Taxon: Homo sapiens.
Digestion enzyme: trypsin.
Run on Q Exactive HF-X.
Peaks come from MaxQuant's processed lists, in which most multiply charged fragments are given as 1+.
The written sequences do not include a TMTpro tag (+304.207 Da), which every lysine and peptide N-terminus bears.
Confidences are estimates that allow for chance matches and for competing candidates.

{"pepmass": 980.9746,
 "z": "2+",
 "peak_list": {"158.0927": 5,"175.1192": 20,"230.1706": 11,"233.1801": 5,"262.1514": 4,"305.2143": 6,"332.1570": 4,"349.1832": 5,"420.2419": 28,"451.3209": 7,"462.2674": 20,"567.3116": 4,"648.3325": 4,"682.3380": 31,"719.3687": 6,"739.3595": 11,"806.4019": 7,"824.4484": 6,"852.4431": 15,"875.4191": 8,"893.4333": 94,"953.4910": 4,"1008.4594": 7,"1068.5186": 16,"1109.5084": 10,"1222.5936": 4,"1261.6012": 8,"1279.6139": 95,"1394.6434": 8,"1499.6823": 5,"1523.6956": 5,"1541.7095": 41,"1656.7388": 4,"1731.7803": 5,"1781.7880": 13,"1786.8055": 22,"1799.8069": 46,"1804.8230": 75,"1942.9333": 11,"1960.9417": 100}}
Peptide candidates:
- DFDGLTDSSAGELSSR - 99%
Modifications: only the fixed ones
Chemical formula: C75[13C]7H130N20[15N]2O33
Precursor error: +0.0 ppm
Backbone bonds with an ion: 14 of 15
Protein match: Kinesin-like protein KIF13A (KIF13A, Q9H1H9)
Order not fixed by the main ion series: G11-E12
Identified fragments: 1960.9417 = p+, 1279.6139 = y13+, 893.4333 = y9+, 1541.7095 = y15+, 682.3380 = b3+, 420.2419 = b1+, 462.2674 = y4+, 175.1192 = y1+, 1068.5186 = b7+, 852.4431 = b5+, 739.3595 = b4+, 1109.5084 = y11+, 1394.6434 = y14+, 1261.6012 = y13-H2O+, 875.4191 = y9-H2O+, 806.4019 = y8+, 1008.4594 = y10+, 305.2143 = intact tag, 719.3687 = y7+, 824.4484 = a5+, 1499.6823 = b12+, 158.0927 = y1-NH3+, 1523.6956 = y15-H2O+, 349.1832 = y3+, 953.4910 = b6+, 648.3325 = y6+, 1222.5936 = y12+, 262.1514 = y2+, 567.3116 = b2+, 332.1570 = y3-NH3+